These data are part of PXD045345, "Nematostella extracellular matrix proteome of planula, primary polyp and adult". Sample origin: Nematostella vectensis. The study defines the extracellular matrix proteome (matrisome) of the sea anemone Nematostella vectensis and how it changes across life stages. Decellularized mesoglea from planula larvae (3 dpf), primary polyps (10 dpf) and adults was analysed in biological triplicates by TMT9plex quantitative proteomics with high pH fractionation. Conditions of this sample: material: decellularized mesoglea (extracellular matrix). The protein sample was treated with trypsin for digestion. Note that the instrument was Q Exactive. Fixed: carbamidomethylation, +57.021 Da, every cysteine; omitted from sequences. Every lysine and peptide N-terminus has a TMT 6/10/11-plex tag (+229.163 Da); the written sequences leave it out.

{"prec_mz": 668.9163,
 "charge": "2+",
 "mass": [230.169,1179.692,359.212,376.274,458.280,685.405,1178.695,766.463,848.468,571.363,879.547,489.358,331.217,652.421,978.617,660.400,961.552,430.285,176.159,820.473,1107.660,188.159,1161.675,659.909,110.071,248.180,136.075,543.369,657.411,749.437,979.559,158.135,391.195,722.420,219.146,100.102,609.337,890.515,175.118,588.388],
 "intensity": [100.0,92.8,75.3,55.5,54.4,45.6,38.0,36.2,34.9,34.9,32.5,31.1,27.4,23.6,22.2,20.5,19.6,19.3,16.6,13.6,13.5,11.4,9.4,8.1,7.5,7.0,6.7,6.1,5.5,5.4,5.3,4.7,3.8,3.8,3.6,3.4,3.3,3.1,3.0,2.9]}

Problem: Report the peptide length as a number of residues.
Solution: Residue count: 7.

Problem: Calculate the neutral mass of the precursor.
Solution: The calculation (m/z − 1.00728) × 2 returns 1335.818 Da.

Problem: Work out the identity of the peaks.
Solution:
y1 +K: 376.274
y2 +L: 489.358
y3 +Y: 652.421
y4 +N: 766.463
y5 +L: 879.547
y6 +V: 978.617
b1 +E: 359.212
b2 +V: 458.280
b3 +L: 571.363
b4 +N: 685.405
b5 +Y: 848.468
b6 +L: 961.552
y4-NH3: 749.437
a1: 331.217
a2: 430.285
a3: 543.369
a4: 657.411
a5: 820.473
prec-H2O^2+: 659.909
prec-NH3^2+: 660.400
LNY internal: 391.195
Imm-Y: 136.075
cleaved tag: 230.169

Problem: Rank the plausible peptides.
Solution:
1. EVLNYLK, probability 99%

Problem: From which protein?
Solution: WASH complex subunit strumpellin (NEMVEDRAFT_v1g105068, A7S567), residues 340 to 346.

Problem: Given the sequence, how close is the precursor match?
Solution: The mass error is +0.9 ppm, as the calculated m/z is 668.9157.